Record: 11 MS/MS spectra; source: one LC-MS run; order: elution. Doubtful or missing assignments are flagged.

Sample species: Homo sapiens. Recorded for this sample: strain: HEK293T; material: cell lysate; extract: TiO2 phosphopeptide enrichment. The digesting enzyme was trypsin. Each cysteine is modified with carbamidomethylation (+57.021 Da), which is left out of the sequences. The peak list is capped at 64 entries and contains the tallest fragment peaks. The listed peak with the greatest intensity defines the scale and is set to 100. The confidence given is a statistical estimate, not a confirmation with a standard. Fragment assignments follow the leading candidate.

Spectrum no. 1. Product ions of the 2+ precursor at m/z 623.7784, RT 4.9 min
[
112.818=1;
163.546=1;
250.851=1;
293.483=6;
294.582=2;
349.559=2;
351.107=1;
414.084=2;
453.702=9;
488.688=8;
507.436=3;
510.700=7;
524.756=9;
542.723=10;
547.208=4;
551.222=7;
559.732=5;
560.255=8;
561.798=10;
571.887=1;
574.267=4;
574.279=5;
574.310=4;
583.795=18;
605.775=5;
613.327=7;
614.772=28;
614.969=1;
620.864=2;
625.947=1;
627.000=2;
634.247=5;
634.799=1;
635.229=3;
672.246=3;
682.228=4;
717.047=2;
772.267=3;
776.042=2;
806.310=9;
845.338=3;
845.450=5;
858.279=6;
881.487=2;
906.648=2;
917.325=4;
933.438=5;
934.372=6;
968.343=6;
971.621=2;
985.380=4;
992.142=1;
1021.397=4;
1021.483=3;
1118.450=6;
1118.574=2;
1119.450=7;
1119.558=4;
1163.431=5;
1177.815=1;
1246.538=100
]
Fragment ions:
- 806.310: y6
- 934.372: y7
- 1021.397: y8
- 1118.450: y9
- 559.732: y9^2
- 613.327: b6
- 917.325: y7-NH3
- 551.222: y9-NH3^2
- 614.772: parent-H2O^2
- 1119.450: y9 13C
Match: KPSQTASY[Phospho]ER
Certainty: high, 99%

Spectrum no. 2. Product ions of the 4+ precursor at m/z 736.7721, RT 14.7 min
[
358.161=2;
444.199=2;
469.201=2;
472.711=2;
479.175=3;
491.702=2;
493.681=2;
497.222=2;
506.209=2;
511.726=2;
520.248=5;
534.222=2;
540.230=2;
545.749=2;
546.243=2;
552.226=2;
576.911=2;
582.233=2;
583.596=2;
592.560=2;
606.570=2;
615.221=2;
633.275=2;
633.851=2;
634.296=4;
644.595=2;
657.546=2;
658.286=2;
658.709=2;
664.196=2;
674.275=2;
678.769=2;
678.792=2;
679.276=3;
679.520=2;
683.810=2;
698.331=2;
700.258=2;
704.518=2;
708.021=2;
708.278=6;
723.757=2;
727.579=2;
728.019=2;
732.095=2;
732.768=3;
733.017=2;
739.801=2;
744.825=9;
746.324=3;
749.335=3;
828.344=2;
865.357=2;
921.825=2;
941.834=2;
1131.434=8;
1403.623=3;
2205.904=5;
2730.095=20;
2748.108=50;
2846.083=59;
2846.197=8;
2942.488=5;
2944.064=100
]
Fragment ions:
- 545.749: y10^2
- 744.825: y14^2
- 520.248: b4
- 634.296: b5
- 749.335: b6
- 664.196: b10^2
- 865.357: y16-NH3^2
- 615.221: b10-H3PO4^2
- 2944.064: parent
Match: REAYNDS[Phospho]S[Phospho]DEESSSHHGPGVQCAHQ
Certainty: fairly high, 85%

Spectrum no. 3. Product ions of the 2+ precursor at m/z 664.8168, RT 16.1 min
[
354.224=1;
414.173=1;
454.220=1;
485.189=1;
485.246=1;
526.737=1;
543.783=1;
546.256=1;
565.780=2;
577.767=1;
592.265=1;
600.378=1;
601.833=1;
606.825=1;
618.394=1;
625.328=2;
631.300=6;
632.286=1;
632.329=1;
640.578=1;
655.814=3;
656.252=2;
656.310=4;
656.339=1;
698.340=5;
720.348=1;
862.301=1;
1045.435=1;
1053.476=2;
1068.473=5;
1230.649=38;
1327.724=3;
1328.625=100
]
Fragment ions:
- 631.300: y5
- 698.340: b5
- 1053.476: b8
- 592.265: y9-NH3^2
- 354.224: b3-H3PO4
- 655.814: parent-H2O^2
- 656.310: parent-NH3^2
- 1328.625: parent
Match: KRS[Phospho]FVPEEEK
Certainty: fairly high, 90%

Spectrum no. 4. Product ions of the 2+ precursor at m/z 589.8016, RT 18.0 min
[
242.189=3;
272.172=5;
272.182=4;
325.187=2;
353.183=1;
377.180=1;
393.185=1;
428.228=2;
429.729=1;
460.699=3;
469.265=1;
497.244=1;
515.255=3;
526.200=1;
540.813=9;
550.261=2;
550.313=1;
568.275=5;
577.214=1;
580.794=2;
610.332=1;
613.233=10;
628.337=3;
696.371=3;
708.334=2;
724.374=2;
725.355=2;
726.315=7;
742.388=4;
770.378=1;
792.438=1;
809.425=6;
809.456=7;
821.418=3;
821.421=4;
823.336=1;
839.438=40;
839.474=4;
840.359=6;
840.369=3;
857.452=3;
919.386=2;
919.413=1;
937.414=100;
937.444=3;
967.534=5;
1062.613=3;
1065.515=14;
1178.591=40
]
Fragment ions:
- 272.172: y2
- 526.200: y4
- 613.233: y5
- 726.315: y6
- 840.359: y7
- 937.414: y8
- 1065.515: y9
- 242.189: b2
- 428.228: y4-H3PO4
- 515.255: y5-H3PO4
- 628.337: y6-H3PO4
- 742.388: y7-H3PO4
- 823.336: y7-NH3
- 839.438: y8-H3PO4
- 919.413: y8-H2O
- 460.699: y8-NH3^2
- 967.534: y9-H3PO4
- 809.456: b8-H3PO4
- 540.813: parent-H3PO4^2
- 580.794: parent-H2O^2
- 1178.591: parent
- 325.187: int(PNL)
Match: IKPNLSSS[Phospho]PR
Certainty: medium, 80%
Could also be: IKPNLSS[Phospho]SPR [very low, 15%]

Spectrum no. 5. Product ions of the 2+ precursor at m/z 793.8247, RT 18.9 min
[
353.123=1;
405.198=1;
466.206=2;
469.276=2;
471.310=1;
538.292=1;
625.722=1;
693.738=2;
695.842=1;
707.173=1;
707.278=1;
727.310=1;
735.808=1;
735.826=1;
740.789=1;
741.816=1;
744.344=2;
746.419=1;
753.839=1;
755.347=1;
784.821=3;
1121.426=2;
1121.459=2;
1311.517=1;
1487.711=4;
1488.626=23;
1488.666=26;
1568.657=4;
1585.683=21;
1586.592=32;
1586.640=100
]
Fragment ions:
- 405.198: y3
- 1121.426: y9
- 353.123: b3
- 466.206: b4
- 469.276: b5-H3PO4
- 784.821: parent-H2O^2
- 1586.640: parent
Match: KGS[Phospho]ITEY[Phospho]TAAEEK
Certainty: medium, 80%
Could also be: KGS[Phospho]ITEYT[Phospho]AAEEK [very low, 10%]

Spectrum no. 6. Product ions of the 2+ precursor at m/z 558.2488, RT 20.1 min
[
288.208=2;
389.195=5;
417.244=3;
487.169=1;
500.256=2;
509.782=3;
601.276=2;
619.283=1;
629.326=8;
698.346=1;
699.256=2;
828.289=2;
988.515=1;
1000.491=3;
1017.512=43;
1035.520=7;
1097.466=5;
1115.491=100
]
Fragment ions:
- 288.208: y2
- 417.244: y3
- 629.326: y5
- 487.169: b3
- 699.256: b5
- 828.289: b6
- 698.346: y6-H3PO4
- 389.195: b3-H3PO4
- 601.276: b5-H3PO4
- 1115.491: parent
Match: RYS[Phospho]PDELR
Certainty: fairly high, 90%

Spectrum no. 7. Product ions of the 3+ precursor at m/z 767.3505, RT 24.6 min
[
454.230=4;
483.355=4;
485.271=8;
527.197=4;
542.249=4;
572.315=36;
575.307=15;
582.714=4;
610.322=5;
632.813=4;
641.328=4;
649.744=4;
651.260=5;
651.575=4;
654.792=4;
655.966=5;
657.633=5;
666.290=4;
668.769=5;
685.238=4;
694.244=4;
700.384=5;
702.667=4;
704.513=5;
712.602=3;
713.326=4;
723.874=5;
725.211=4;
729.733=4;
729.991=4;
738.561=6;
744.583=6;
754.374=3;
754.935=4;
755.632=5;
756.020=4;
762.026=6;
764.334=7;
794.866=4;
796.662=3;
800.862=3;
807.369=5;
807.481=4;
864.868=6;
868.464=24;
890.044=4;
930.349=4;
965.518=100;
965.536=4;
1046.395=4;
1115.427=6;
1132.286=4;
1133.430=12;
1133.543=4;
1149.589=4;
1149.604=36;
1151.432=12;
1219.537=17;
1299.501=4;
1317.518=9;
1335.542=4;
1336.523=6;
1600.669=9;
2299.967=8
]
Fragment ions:
- 572.315: y6
- 868.464: y9
- 965.518: y10
- 1149.604: y12
- 575.307: y12^2
- 754.374: y16^2
- 1151.432: b10
- 1335.542: b12
- 1600.669: b15
- 864.868: b16^2
- 1046.395: b9-H2O
- 1133.430: b10-H2O
- 1317.518: b12-H2O
Match: EHY[Phospho]PVSSPSSPSPPAQPGGVSR
Certainty: medium, 70%
Could also be: EHYPVSS[Phospho]PSSPSPPAQPGGVSR [very low, 20%]

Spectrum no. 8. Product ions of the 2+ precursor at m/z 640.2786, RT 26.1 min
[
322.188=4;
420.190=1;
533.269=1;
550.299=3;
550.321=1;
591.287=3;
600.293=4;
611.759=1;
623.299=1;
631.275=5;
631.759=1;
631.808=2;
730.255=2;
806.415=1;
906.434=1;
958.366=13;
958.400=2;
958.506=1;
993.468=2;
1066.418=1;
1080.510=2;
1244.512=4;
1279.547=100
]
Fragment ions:
- 322.188: y2
- 550.299: y4
- 1066.418: y8
- 611.759: y9^2
- 730.255: b6
- 958.366: b8
- 420.190: y3-NH3
- 533.269: y4-NH3
- 591.287: parent-H3PO4^2
- 631.275: parent-H2O^2
- 631.759: parent-NH3^2
- 1279.547: parent
Match: GRGTY[Phospho]DLDFR
Certainty: fairly high, 85%

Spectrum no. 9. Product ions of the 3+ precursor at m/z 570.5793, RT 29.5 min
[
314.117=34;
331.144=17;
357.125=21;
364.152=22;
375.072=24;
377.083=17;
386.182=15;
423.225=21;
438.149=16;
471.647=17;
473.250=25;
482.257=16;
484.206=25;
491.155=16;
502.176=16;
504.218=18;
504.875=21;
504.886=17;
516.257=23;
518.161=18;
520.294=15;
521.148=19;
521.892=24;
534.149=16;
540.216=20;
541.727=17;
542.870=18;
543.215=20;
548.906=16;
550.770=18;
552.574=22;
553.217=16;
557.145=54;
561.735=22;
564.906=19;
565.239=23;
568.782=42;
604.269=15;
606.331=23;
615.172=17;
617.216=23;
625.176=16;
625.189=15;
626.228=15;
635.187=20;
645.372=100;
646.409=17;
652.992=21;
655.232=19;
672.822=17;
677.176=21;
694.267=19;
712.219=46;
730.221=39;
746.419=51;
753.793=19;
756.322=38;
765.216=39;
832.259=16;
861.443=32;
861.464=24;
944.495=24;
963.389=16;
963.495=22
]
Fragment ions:
- 645.372: y5
- 746.419: y6
- 861.443: y7
- 568.782: y10^2
- 331.144: b3
- 516.257: y9-H2O^2
- 314.117: b3-NH3
- 557.145: b4-NH3
- 730.221: b6-H2O
- 832.259: b7-NH3
- 564.906: parent-NH3^3
- 364.152: int(DTF)
- 386.182: int(FTH)
- 565.239: parent-NH3^3 13C
Match: QAMY[Phospho]SSTDTFTHLK
Certainty: fairly high, 90%

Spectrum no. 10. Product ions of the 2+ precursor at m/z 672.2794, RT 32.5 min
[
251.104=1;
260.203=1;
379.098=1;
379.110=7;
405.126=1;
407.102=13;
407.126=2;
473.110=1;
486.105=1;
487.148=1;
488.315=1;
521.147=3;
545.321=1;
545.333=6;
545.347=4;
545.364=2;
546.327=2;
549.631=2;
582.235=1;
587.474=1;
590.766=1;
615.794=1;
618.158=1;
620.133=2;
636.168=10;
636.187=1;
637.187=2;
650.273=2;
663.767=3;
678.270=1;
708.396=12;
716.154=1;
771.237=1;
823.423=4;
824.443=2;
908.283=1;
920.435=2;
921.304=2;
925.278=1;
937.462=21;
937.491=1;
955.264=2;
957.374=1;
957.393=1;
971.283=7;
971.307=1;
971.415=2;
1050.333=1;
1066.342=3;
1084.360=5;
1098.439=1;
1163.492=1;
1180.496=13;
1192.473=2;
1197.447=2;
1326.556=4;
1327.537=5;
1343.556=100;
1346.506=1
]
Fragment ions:
- 488.315: y4
- 545.333: y5
- 708.396: y6
- 823.423: y7
- 937.462: y8
- 1180.496: y9
- 407.102: b2
- 521.147: b3
- 636.168: b4
- 971.283: b7
- 1084.360: b8
- 1197.447: b9
- 920.435: y8-NH3
- 582.235: y9-NH3^2
- 618.158: b4-H2O
- 1066.342: b8-H2O
- 379.110: a2
- 663.767: parent-NH3^2
- 1343.556: parent
- 473.110: int(Y[Phospho]ND)
Match: YY[Phospho]NDYGDIIK
Certainty: fairly high, 85%
Could also be: Y[Phospho]YNDYGDIIK [very low, 15%]

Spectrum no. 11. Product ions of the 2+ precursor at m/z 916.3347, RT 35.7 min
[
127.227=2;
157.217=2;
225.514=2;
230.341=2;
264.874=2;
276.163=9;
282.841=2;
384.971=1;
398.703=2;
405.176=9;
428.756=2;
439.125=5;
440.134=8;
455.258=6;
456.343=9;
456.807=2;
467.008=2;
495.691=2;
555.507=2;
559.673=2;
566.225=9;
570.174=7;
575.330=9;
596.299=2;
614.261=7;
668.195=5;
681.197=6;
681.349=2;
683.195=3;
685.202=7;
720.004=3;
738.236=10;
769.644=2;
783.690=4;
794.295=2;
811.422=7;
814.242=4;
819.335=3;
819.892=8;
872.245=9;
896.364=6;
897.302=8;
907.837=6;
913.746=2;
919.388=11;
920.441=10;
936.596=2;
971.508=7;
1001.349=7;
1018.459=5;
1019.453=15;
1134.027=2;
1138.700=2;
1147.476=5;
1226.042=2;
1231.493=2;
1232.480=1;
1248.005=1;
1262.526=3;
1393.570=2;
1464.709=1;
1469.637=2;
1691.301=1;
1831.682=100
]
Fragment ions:
- 919.388: y7
- 1018.459: y8
- 1262.526: y10
- 1393.570: y11
- 439.125: b3
- 570.174: b4
- 685.202: b5
- 814.242: b6
- 907.837: parent-NH3^2
- 1831.682: parent
Match: CDYMDEVTY[Phospho]GELEK
Certainty: fairly high, 90%